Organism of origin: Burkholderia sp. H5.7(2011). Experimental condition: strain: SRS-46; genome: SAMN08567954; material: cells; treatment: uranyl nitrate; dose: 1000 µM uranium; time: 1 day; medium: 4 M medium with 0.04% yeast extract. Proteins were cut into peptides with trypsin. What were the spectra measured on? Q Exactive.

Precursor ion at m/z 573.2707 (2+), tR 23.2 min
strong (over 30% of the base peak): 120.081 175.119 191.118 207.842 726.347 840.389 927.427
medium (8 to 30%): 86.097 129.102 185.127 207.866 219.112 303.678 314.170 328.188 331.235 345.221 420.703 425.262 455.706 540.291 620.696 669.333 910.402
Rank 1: AFSNGEDIHR
Probability: 99%
Close rivals: n/a
Molecular formula: C48H72N16O17 | Calculated monoisotopic mass: 1144.5261 Da | Mass error: +0.6 ppm | Backbone bonds with an ion: 7 of 9 | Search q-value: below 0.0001 | Precursor neutral mass: 1144.527 Da | Residues the ladder does not order: A1-F2, I8-H9
Assignments: imm F 120.08, a2 191.12, y8 927.43, y1 175.12, y6 726.35, y7 840.39, y4 540.29, imm L/I 86.10, y8-NH3^2 455.71, b2 219.11, y7^2 420.70, y3 425.26, y8-NH3 910.40, y5 669.33